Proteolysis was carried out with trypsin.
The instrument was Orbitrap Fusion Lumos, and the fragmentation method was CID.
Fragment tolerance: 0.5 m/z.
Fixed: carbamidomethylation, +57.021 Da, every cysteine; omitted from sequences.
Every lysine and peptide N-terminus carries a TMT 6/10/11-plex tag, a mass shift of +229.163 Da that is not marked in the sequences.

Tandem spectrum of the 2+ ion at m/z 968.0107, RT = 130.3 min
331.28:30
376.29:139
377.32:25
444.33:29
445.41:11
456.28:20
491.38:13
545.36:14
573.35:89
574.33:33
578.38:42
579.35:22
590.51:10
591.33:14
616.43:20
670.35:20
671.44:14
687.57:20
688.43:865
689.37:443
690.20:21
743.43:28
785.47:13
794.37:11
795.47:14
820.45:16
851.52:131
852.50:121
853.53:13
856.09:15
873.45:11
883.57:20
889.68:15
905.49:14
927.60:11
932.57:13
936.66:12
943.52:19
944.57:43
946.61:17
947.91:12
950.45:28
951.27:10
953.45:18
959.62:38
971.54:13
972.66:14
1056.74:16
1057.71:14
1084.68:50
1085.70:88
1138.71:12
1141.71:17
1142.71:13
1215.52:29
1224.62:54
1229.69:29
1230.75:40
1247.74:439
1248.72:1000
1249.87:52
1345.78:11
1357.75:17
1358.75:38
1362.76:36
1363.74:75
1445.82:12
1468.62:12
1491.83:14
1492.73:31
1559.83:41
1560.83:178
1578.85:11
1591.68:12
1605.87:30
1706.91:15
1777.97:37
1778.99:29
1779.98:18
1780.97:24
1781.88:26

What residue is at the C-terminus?
K = lysine.

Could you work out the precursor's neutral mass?
1934.007 Da. Working: subtract the proton mass 1.00728 from the m/z, then multiply by 2.

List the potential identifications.
TLEDPWIGSESDK
Probability correct: 0.99
Also possible: nothing close

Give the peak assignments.
| m/z | ion |
|---|---|
| 688.43 | b4 |
| 689.37 | b4 iso1 |
| 1247.74 | y9 |
| 376.29 | y1 |
| 851.52 | y6 |
| 573.35 | b3 |
| 1084.68 | b7 |
| 578.38 | y3 |
| 1559.83 | b12 |
| 1230.75 | y9-NH3 |
| 1362.76 | y10 |
| 574.33 | b3 iso1 |
| 331.28 | b1 |
| 444.33 | b2 |
| 1229.69 | y9-H2O |
| 377.32 | y1 iso1 |
| 670.35 | b4-H2O |
| 1357.75 | b10 |
| 1141.71 | b8 |
| 971.54 | b6 |
| 1142.71 | b8 iso1 |
| 491.38 | y2 |
| 445.41 | b2 iso1 |

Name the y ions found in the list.
y1, y2, y3, y6, y9 and y10.

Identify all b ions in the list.
b1, b2, b3, b4, b6, b7, b8, b10 and b12.

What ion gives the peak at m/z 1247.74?
m/z 1247.74 is assigned as y9, that is, the last 9 residues (PWIGSESDK), charge 1+.

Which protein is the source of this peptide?
DnaJ homolog subfamily C member 16 (DNAJC16, Q9Y2G8), residues 463 to 475.